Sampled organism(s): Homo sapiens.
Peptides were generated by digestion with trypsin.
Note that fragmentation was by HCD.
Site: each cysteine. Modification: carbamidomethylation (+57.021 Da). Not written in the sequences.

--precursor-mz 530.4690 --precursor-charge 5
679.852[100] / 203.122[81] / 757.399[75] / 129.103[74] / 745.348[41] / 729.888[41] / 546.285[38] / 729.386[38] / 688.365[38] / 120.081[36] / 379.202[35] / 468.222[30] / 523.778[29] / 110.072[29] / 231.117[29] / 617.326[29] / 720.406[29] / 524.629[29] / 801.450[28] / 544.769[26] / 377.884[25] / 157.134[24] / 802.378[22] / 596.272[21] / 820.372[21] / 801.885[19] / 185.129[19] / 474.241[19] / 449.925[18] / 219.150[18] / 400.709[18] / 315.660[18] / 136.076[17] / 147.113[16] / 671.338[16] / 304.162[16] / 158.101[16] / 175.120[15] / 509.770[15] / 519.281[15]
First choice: HKSDFGKFVLSSGKFYGDEEKDK, good, 90%
Mods: none | Monoisotopic mass: 2647.2918 Da | Error: +6.3 ppm | Bond coverage: 8 of 22 | From protein: Calreticulin (CALR, P27797) | Location: 42-64 | Precursor neutral mass: 2647.309 Da
Explained peaks:
- 110.072: imm(H)
- 120.081: imm(F)
- 129.103: y(1)-H2O
- 136.076: imm(Y)
- 147.113: y(1)
- 315.660: y(5)-H2O++
- 400.709: b(7)++
- 468.222: b(4)
- 474.241: b(8)++
- 519.281: y(4)
- 523.778: b(9)++
- 745.348: y(13)++
- 801.885: y(14)++
- 820.372: y(7)